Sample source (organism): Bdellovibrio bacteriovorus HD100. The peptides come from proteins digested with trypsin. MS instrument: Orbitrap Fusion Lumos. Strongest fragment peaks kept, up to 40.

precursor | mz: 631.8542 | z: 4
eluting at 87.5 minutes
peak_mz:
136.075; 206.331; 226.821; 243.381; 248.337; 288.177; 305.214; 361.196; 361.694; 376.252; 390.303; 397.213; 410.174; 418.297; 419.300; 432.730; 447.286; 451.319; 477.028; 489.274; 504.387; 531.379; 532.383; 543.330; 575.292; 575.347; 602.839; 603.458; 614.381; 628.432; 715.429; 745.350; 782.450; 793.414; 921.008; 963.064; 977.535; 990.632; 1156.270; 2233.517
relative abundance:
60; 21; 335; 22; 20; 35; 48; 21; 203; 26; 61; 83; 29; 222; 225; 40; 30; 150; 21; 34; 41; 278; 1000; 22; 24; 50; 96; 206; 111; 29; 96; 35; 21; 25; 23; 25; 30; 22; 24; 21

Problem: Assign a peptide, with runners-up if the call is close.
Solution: [TMTpro]-AAQM[Oxidation]AALNLSEIYLTYK[TMTpro]
Confidence: high, 99%

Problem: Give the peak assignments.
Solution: immonium Y at 136.075 | whole tag at 305.214 | b1 at 376.252 | a2 at 419.300 | b2 at 447.286 | y1 at 451.319 | b3 at 575.347 | y2 at 614.381 | y3 at 715.429 | b5 at 793.414 | b7 at 977.535

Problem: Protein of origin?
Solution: Uncharacterized protein (Bd2030, Q6MLI0), residues 135 to 151.

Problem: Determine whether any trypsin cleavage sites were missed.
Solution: No, none.

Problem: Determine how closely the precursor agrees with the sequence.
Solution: Theoretical m/z = 631.8549, thus error = -1.1 ppm.

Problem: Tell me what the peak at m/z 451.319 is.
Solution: The signal at m/z 451.319 corresponds to y1, namely the last residue (K), charge 1+.